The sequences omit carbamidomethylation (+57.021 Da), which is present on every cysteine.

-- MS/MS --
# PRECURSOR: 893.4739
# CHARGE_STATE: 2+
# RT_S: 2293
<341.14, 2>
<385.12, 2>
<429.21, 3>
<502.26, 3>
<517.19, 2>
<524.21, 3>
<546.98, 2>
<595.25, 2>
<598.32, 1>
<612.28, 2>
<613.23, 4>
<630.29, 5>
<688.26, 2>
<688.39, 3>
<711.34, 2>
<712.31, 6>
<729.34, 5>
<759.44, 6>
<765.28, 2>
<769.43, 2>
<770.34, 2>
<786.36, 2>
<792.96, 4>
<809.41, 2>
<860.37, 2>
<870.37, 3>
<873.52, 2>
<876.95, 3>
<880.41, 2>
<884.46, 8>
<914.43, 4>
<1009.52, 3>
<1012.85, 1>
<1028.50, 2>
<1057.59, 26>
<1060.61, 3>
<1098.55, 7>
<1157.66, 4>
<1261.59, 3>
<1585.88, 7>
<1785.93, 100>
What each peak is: 688.39 is y8, 759.44 is y9 +A, 1057.59 is y12 +GQL, 517.19 is b6, 630.29 is b7 +L, 729.34 is b8 +V, 786.36 is b9 +G, 914.43 is b10 +Q, 1098.55 is b12 +LA, 612.28 is b7-H2O, 711.34 is b8-H2O, 712.31 is b8-NH3, 1009.52 is b11-H2O, 884.46 is precursor-H2O++, 1785.93 is precursor
Peptide call: NSGSGNLVGQLAGSLLGGGK (confidence 90%)
PTMs: none
Chemical formula: C74H128N24O27
Error: -2.7 ppm
Share of listed intensity explained: 73%
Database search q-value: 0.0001
Protein's organism: Periconia digitata
Measured neutral mass: 1784.933 Da
Residues whose order the peaks leave open: N1-N6, G13-K20

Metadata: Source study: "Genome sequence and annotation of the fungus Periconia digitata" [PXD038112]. Source species: Periconia digitata. The peptides come from proteins digested with trypsin. Instrument used: timsTOF Pro.